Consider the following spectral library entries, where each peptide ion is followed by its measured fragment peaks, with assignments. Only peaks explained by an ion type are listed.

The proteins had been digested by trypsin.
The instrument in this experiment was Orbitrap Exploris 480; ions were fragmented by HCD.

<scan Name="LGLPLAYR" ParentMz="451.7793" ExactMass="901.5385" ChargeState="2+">
<mz>143.119 158.095 171.113 175.120 183.151 211.145 282.183 284.202 310.183 392.195 409.221 522.306 602.341 619.359 732.446 789.469</mz>
<I>331 254 1175 658 856 486 253 302 3848 267 1741 1917 400 10000 276 1805</I>
<ann>"a2+" "y1-NH3+" "b2+" "y1+" "internal-LP-CO" "internal-LP" "internal-PLA" "b3+" "y5++" "y3-NH3+" "y3+" "y4+" "y5-NH3+" "y5+" "y6+" "y7+"</ann>
</scan>
P(correct): 0.99

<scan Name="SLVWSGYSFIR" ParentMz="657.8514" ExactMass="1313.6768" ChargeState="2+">
<mz>120.081 136.076 159.093 173.129 175.121 201.125 207.116 235.109 300.194 486.275 522.303 742.394 829.428 997.488 1015.507 1114.577</mz>
<I>546 1048 2274 4188 551 6349 469 547 1821 592 1134 3640 8111 489 10000 2637</I>
<ann>"immonium F" "immonium Y" "immonium W" "a2+" "y1+" "b2+" "internal-SF-CO" "internal-SF" "b3+" "b4+" "y4+" "y6+" "y7+" "y8-H2O+" "y8+" "y9+"</ann>
</scan>
P(correct): 0.99

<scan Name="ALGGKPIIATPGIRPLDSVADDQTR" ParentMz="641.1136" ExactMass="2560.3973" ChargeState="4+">
<mz>157.134 175.120 185.129 243.146 404.227 502.231 519.255 547.289 634.283 636.851 637.409 705.320 750.490 771.901 811.914 820.428 870.509 870.960 879.523 891.419 897.469 906.469 922.573 1059.085 1068.089</mz>
<I>2820 684 1309 395 848 600 1409 797 1639 384 1498 2712 1344 1326 370 10000 349 945 440 858 473 937 671 552 957</I>
<ann>"a2+" "y1+" "b2+" "internal-GGK" "y3+" "y4-NH3+" "y4+" "y15+++" "y5+" "prec-NH3++++" "b7+" "y6+" "b8+" "y14++" "y15-NH3++" "y15++" "b18-H2O++" "y16++" "b18++" "y8+" "y17-H2O++" "y17++" "b10+" "y20-H2O++" "y20++"</ann>
</scan>
P(correct): 0.99